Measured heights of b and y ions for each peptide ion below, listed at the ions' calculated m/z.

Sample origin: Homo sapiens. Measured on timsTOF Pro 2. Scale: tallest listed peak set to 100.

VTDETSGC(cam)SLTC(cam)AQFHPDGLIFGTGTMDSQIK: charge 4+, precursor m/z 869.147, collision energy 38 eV
- 445.193 (56) (b(4))
- 475.287 (50) (y(4))
- 519.250 (21) (y(10)^2+)
- 546.241 (50) (b(5))
- 590.314 (94) (y(5))
- 592.784 (93) (y(11)^2+)
- 649.326 (65) (y(12)^2+)
- 690.294 (66) (b(7))
- 721.355 (100) (y(6))
- 734.379 (16) (y(14)^2+)
- 822.403 (24) (y(7))
- 850.325 (74) (b(8))
- 879.424 (50) (y(8))
- 937.357 (25) (b(9))
- 980.472 (22) (y(9))
- 1032.425 (34) (b(19)^2+)
- 1037.493 (96) (y(10))
- 1046.512 (32) (y(19)^2+)
- 1050.441 (42) (b(10))
- 1088.967 (53) (b(20)^2+)
- 1145.509 (56) (b(21)^2+)
- 1151.489 (35) (b(11))
- 1162.046 (33) (y(21)^2+)
- 1184.562 (44) (y(11))
- 1212.570 (56) (y(22)^2+)
- 1247.554 (72) (b(23)^2+)
- 1312.628 (34) (y(24)^2+)
- 1326.589 (11) (b(25)^2+)

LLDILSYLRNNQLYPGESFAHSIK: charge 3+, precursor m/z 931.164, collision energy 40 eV
- 342.202 (42) (b(3))
- 347.229 (28) (y(3))
- 455.286 (66) (b(4))
- 484.288 (37) (y(4))
- 536.775 (36) (y(10)^2+)
- 555.325 (15) (y(5))
- 568.370 (28) (b(5))
- 618.306 (38) (y(11)^2+)
- 655.403 (24) (b(6))
- 658.372 (42) (b(11)^2+)
- 702.393 (37) (y(6))
- 722.401 (100) (b(12)^2+)
- 738.878 (35) (y(13)^2+)
- 778.943 (37) (b(13)^2+)
- 789.425 (32) (y(7))
- 795.899 (33) (y(14)^2+)
- 818.466 (28) (b(7))
- 860.475 (21) (b(14)^2+)
- 918.468 (28) (y(8))
- 930.971 (13) (y(16)^2+)
- 975.489 (32) (y(9))
- 987.513 (29) (y(17)^2+)
- 1045.549 (31) (b(18)^2+)
- 1069.045 (55) (y(18)^2+)
- 1072.542 (64) (y(10))
- 1112.561 (29) (y(19)^2+)
- 1154.602 (15) (b(20)^2+)
- 1169.103 (35) (y(20)^2+)
- 1223.132 (36) (b(21)^2+)
- 1225.645 (33) (y(21)^2+)
- 1235.605 (20) (y(11))
- 1266.648 (41) (b(22)^2+)
- 1283.158 (29) (y(22)^2+)
- 1556.880 (11) (b(13))

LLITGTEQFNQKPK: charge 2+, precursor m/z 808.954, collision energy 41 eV
- 227.175 (99) (b(2))
- 372.261 (85) (y(3))
- 441.307 (69) (b(4))
- 500.319 (84) (y(4))
- 614.362 (90) (y(5))
- 728.419 (70) (b(7))
- 761.430 (71) (y(6))
- 889.489 (72) (y(7))
- 1119.579 (37) (y(9))
- 1176.601 (66) (y(10))
- 1245.647 (64) (b(11))
- 1277.648 (100) (y(11))
- 1373.742 (80) (b(12))
- 1390.733 (20) (y(12))
- 1470.795 (9) (b(13))

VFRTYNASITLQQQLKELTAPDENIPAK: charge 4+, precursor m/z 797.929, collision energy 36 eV
- 315.203 (17) (y(3))
- 391.203 (19) (b(6)^2+)
- 403.245 (15) (b(3))
- 426.722 (29) (b(7)^2+)
- 428.287 (15) (y(4))
- 442.230 (100) (y(8)^2+)
- 470.238 (15) (b(8)^2+)
- 477.748 (24) (y(9)^2+)
- 504.293 (14) (b(4))
- 526.780 (13) (b(9)^2+)
- 542.330 (10) (y(5))
- 577.304 (21) (b(10)^2+)
- 633.846 (18) (b(11)^2+)
- 667.356 (12) (b(5))
- 671.372 (4) (y(6))
- 697.875 (19) (b(12)^2+)
- 713.383 (10) (y(13)^2+)
- 761.904 (20) (b(13)^2+)
- 769.925 (10) (y(14)^2+)
- 781.399 (9) (b(6))
- 786.399 (20) (y(7))
- 825.934 (16) (b(14)^2+)
- 833.954 (21) (y(15)^2+)
- 852.436 (18) (b(7))
- 882.476 (20) (b(15)^2+)
- 883.452 (59) (y(8))
- 897.983 (26) (y(16)^2+)
- 939.468 (21) (b(8))
- 946.523 (16) (b(16)^2+)
- 954.489 (31) (y(9))
- 962.013 (21) (y(17)^2+)
- 1011.044 (24) (b(17)^2+)
- 1018.555 (14) (y(18)^2+)
- 1052.552 (30) (b(9))
- 1055.537 (41) (y(10))
- 1067.586 (21) (b(18)^2+)
- 1069.079 (16) (y(19)^2+)
- 1118.110 (28) (b(19)^2+)
- 1125.621 (10) (y(20)^2+)
- 1153.600 (17) (b(10))
- 1153.629 (18) (b(20)^2+)
- 1168.621 (8) (y(11))
- 1169.137 (16) (y(21)^2+)
- 1204.655 (12) (y(22)^2+)
- 1259.669 (10) (b(22)^2+)
- 1266.684 (14) (b(11))
- 1297.663 (6) (y(12))
- 1394.743 (6) (b(12))
- 1425.758 (7) (y(13))
- 1522.801 (6) (b(13))

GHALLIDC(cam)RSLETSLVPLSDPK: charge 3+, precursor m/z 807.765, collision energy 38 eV
- 195.088 (60) (b(2))
- 244.166 (68) (y(2))
- 359.193 (32) (y(3))
- 379.209 (53) (b(4))
- 446.225 (52) (y(4))
- 492.293 (64) (b(5))
- 605.377 (44) (b(6))
- 656.361 (36) (y(6))
- 683.351 (65) (b(12)^2+)
- 720.404 (29) (b(7))
- 755.430 (26) (y(7))
- 777.391 (62) (b(14)^2+)
- 833.933 (100) (b(15)^2+)
- 851.446 (41) (y(15)^2+)
- 868.514 (25) (y(8))
- 880.435 (32) (b(8))
- 883.467 (65) (b(16)^2+)
- 908.959 (48) (y(16)^2+)
- 965.501 (54) (y(17)^2+)
- 1022.043 (47) (y(18)^2+)
- 1032.051 (43) (b(19)^2+)
- 1056.594 (36) (y(10))
- 1078.585 (67) (y(19)^2+)
- 1089.565 (33) (b(20)^2+)
- 1114.104 (66) (y(20)^2+)
- 1236.652 (31) (b(11))
- 1466.742 (16) (b(13))

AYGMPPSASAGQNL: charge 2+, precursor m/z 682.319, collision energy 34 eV
- 235.108 (84) (b(2))
- 292.129 (89) (b(3))
- 423.170 (83) (b(4))
- 502.262 (70) (y(5))
- 520.222 (82) (b(5))
- 589.294 (63) (y(6))
- 617.275 (41) (b(6))
- 660.331 (47) (y(7))
- 747.363 (23) (y(8))
- 775.344 (93) (b(8))
- 844.416 (54) (y(9))
- 862.376 (29) (b(9))
- 933.413 (53) (b(10))
- 941.469 (100) (y(10))
- 990.435 (33) (b(11))
- 1118.494 (63) (b(12))

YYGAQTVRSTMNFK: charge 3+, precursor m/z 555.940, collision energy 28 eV
- 294.181 (18) (y(2))
- 384.155 (30) (b(3))
- 408.224 (15) (y(3))
- 455.193 (10) (b(4))
- 539.265 (19) (y(4))
- 542.284 (2) (y(9)^2+)
- 606.314 (10) (y(10)^2+)
- 641.832 (28) (y(11)^2+)
- 670.343 (100) (y(12)^2+)
- 727.344 (10) (y(6))
- 751.875 (75) (y(13)^2+)
- 883.445 (14) (y(7))
- 982.514 (13) (y(8))
- 1083.562 (20) (y(9))

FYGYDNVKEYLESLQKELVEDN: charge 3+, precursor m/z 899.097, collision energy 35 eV
- 248.088 (47) (y(2))
- 311.139 (59) (b(2))
- 368.160 (48) (b(3))
- 377.130 (100) (y(3))
- 476.199 (46) (y(4))
- 587.801 (42) (y(10)^2+)
- 589.283 (52) (y(5))
- 640.285 (49) (b(10)^2+)
- 646.251 (39) (b(5))
- 696.827 (41) (b(11)^2+)
- 718.325 (12) (y(6))
- 761.348 (13) (b(12)^2+)
- 804.865 (40) (b(13)^2+)
- 846.420 (20) (y(7))
- 859.362 (18) (b(7))
- 861.406 (42) (b(14)^2+)
- 925.436 (40) (b(15)^2+)
- 974.479 (19) (y(8))
- 989.483 (39) (b(16)^2+)
- 1054.005 (47) (b(17)^2+)
- 1083.034 (48) (y(18)^2+)
- 1087.563 (23) (y(9))
- 1110.547 (81) (b(18)^2+)
- 1160.081 (51) (b(19)^2+)
- 1174.595 (65) (y(10))
- 1193.076 (51) (y(20)^2+)
- 1224.602 (51) (b(20)^2+)
- 1274.608 (28) (y(21)^2+)
- 1282.116 (21) (b(21)^2+)
- 1303.638 (34) (y(11))

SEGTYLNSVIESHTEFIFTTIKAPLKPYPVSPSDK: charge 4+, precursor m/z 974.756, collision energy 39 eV
- 274.103 (100) (b(3))
- 375.151 (67) (b(4))
- 446.225 (53) (y(4))
- 495.251 (62) (y(9)^2+)
- 533.257 (71) (y(5))
- 538.214 (40) (b(5))
- 651.298 (22) (b(6))
- 664.366 (84) (y(12)^2+)
- 699.885 (88) (y(13)^2+)
- 709.333 (51) (b(13)^2+)
- 729.378 (55) (y(7))
- 765.341 (37) (b(7))
- 951.442 (6) (b(9))
- 989.494 (28) (y(9))
- 1117.589 (47) (y(10))
- 1185.579 (59) (b(21)^2+)
- 1240.178 (28) (y(22)^2+)
- 1285.145 (66) (b(23)^2+)

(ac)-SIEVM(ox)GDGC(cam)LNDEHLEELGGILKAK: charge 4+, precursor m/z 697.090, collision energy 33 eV
- 286.710 (70) (y(5)^2+)
- 315.221 (30) (y(6)^2+)
- 343.732 (87) (y(7)^2+)
- 400.274 (38) (y(8)^2+)
- 459.329 (67) (y(4))
- 471.245 (67) (b(4))
- 572.413 (88) (y(5))
- 629.434 (58) (y(6))
- 686.456 (81) (y(7))
- 799.540 (63) (y(8))
- 928.583 (70) (y(9))
- 929.385 (47) (b(16)^2+)
- 993.906 (100) (b(17)^2+)
- 1050.448 (38) (b(18)^2+)
- 1084.536 (44) (y(20)^2+)
- 1107.470 (62) (b(20)^2+)
- 1164.012 (61) (b(21)^2+)
- 1220.554 (57) (b(22)^2+)
- 1320.120 (7) (b(24)^2+)

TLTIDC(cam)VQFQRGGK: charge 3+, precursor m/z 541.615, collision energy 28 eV
- 316.187 (30) (b(3))
- 540.274 (38) (y(9)^2+)
- 545.315 (14) (y(5))
- 597.788 (67) (y(10)^2+)
- 654.330 (41) (y(11)^2+)
- 692.384 (29) (y(6))
- 704.328 (31) (b(6))
- 704.854 (100) (y(12)^2+)
- 710.356 (37) (b(12)^2+)
- 761.396 (69) (y(13)^2+)
- 803.397 (32) (b(7))
- 820.442 (69) (y(7))
- 919.511 (30) (y(8))
- 931.455 (6) (b(8))
- 1079.542 (26) (y(9))
- 1194.568 (18) (y(10))

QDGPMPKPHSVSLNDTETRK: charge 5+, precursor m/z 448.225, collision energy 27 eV
- 303.214 (66) (y(2))
- 317.680 (92) (y(5)^2+)
- 404.262 (100) (y(3))
- 533.304 (99) (y(4))
- 625.323 (52) (y(11)^2+)
- 634.352 (80) (y(5))
- 742.379 (41) (y(13)^2+)
- 749.379 (34) (y(6))
- 806.426 (49) (y(14)^2+)
- 863.422 (43) (y(7))
- 1063.538 (19) (y(9))
- 1249.638 (52) (y(11))